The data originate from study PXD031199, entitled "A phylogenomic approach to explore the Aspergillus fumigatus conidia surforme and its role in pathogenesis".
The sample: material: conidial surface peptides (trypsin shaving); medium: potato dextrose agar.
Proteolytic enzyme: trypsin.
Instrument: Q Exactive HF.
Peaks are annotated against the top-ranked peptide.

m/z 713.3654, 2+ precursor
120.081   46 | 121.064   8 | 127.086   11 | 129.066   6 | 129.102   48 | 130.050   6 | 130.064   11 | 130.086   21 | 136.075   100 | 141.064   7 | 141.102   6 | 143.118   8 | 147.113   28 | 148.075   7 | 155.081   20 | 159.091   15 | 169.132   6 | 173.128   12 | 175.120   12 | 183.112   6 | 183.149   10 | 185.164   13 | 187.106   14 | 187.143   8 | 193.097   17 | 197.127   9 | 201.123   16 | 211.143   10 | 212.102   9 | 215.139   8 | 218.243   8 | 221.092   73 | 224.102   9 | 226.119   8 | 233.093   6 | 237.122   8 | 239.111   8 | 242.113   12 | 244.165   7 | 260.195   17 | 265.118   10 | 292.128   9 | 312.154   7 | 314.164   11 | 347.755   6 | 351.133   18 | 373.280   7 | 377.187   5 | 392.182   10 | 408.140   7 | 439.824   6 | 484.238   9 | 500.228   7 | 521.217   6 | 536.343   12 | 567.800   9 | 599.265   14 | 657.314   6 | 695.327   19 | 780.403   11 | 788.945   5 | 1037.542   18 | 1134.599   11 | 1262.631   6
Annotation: 147.113: y1 +K | 260.195: y2 +L | 373.280: y3 +L | 536.343: y4 +Y | 780.403: y6 +ED | 1037.542: y9 +GSL | 1134.599: y10 +P | 567.800: y10(2+) | 221.092: b2 +YG | 292.128: b3 +A | 129.102: y1-18 | 130.086: y1-17 | 193.097: a2 | 224.102: internal PGS-18 | 226.119: internal GAP | 242.113: internal PGS | 392.182: internal DYL | 408.140: internal EDY | 484.238: internal PGSLE | 599.265: internal PGSLED | 136.075: Y immonium
Interpretation: YGAPGSLEDYLLK
How sure: 99%
Lower-ranked matches: -
Modifications: none
Formula: C66H100N14O21
Precursor mass error: -1.8 ppm
Matched intensity: 51%
Bond coverage: 8 of 12